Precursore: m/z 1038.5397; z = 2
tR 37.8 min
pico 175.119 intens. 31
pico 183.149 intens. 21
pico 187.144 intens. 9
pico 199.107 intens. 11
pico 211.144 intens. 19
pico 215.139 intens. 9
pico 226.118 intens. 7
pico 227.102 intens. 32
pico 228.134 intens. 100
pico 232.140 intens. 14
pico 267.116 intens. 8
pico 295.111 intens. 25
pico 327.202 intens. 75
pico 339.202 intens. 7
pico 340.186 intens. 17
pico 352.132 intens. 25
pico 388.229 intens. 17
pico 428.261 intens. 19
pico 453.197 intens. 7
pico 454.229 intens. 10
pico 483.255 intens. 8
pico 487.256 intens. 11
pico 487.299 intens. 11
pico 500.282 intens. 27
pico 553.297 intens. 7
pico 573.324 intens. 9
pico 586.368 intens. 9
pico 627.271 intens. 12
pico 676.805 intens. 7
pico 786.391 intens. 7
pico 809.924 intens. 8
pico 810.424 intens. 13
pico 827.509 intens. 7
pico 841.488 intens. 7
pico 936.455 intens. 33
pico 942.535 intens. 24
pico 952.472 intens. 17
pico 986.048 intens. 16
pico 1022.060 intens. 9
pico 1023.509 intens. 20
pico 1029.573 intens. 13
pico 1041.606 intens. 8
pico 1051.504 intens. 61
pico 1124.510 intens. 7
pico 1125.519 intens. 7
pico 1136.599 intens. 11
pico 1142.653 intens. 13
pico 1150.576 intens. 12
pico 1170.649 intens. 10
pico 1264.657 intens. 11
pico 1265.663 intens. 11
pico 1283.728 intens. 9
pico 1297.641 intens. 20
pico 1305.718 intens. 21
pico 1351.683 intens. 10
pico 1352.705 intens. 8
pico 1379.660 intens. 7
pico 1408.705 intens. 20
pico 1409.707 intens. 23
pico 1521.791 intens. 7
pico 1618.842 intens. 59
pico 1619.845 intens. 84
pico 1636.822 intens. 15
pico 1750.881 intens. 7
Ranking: {"INVMPLGSGALASTTYPLDR": 0.99}
Mass error: -3.5 ppm
Explained intensity: 46%
Backbone bonds with an ion: 12 of 19
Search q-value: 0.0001
Fragment matches:
y1: 175.119
y4: 500.282
y8: 952.472
y9: 1023.509
y10: 1136.599
y12: 1264.657
y13: 1351.683
y14: 1408.705
y15: 1521.791
y16: 1618.842
y16++: 809.924
b2: 228.134
b3: 327.202
y4-NH3: 483.255
internal STTY: 453.197
y16++ isotope: 810.424
y12 isotope: 1265.663
y14 isotope: 1409.707
y16 isotope: 1619.845

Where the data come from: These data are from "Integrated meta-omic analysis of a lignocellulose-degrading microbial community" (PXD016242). Cleavage enzyme: trypsin. Acquisition details: instrument Q Exactive, fragmentation HCD.